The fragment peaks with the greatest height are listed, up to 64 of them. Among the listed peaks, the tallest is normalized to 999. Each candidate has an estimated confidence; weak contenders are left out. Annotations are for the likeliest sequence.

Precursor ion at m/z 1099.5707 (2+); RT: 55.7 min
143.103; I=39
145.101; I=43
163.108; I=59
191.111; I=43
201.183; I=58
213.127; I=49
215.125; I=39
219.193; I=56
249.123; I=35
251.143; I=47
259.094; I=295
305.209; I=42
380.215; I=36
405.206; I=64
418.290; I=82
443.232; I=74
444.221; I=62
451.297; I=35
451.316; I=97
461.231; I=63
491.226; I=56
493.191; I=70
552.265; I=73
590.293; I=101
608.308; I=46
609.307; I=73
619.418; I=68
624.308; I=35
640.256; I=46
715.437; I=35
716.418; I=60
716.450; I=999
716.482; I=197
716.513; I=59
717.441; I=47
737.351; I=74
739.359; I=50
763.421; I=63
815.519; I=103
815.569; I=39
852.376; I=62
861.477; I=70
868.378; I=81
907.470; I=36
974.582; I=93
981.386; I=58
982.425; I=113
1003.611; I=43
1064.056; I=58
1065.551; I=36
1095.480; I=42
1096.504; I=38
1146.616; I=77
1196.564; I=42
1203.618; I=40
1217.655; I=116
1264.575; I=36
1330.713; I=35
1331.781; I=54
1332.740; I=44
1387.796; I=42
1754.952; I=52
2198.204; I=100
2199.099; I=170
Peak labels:
451.316  y1
619.418  y3
716.450  y4
815.519  y5
1003.611  y7
213.127  b2
461.231  b4
608.308  b5
737.351  b6
852.376  b7
981.386  b8
443.232  b4-H2O
590.293  b5-H2O
1264.575  b11-H2O
493.191  internal-TFED
305.209  whole tag
Interpretation: [Acetyl]-AVFTFEDEITSTVPPAK[iTRAQ8plex], firm
Modifications: acetylation on the N-terminus and an iTRAQ 8-plex tag on K17
Elemental formula: C94[13C]7H156N21[15N]O32
Calculated mass: 2197.1461 Da
Precursor neutral mass: 2197.127 Da

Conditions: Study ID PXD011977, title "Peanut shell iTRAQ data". The sample material stems from Arachis hypogaea. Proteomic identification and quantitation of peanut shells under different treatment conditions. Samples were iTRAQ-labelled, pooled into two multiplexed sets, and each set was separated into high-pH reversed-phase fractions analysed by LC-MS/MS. The protease here was trypsin. Instrument | TripleTOF 5600.